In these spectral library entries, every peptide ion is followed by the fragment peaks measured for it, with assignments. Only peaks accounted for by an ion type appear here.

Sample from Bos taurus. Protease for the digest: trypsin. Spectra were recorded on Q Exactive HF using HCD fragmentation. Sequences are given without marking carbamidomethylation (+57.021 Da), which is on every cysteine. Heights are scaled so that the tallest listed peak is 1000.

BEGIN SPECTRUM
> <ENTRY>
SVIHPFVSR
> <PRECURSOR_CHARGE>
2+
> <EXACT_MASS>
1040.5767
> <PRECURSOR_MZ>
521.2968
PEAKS
[110.072, 556] imm(H) | [120.081, 208] imm(F) | [159.113, 186] a(2) | [175.119, 280] y(1) | [187.108, 148] b(2) | [303.175, 72] y(5)(2+) |
[371.704, 113] y(6)(2+) | [437.252, 69] b(4) | [508.293, 65] y(4) | [605.341, 1000] y(5) | [742.398, 238] y(6) | [855.486, 127] y(7)
END SPECTRUM
Assignment confidence: very strong

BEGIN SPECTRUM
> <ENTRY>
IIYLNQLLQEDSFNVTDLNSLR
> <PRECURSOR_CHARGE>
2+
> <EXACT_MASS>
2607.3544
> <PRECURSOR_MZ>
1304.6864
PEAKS
[136.076, 238] imm(Y) | [175.119, 414] y(1) | [199.180, 308] a(2) | [227.175, 654] b(2) | [228.135, 162] internal LN | [242.150, 204] internal QL |
[243.109, 308] internal NQ | [249.159, 218] internal IY-CO | [277.154, 200] internal IY | [356.194, 376] internal LNQ | [375.237, 219] y(3) | [390.239, 639] b(3) |
[469.277, 304] internal LNQL | [489.277, 274] y(4) | [503.317, 170] b(4) | [519.257, 241] internal YLNQ | [602.364, 719] y(5) | [717.396, 351] y(6) |
[728.403, 370] b(6)-NH3 | [745.424, 686] b(6) | [818.436, 660] y(7) | [841.496, 261] b(7)-NH3 | [858.511, 313] b(7) | [917.513, 218] y(8) |
[1031.542, 417] y(9) | [1178.627, 275] y(10) | [1265.649, 698] y(11) | [1380.675, 729] y(12) | [1509.715, 907] y(13) | [1619.763, 188] y(14)-H2O |
[1620.759, 455] y(14)-NH3 | [1637.779, 981] y(14) | [1750.871, 1000] y(15) | [1863.935, 496] y(16) | [1974.960, 202] y(17)-NH3 | [2106.043, 204] y(18)
END SPECTRUM
Assignment confidence: very strong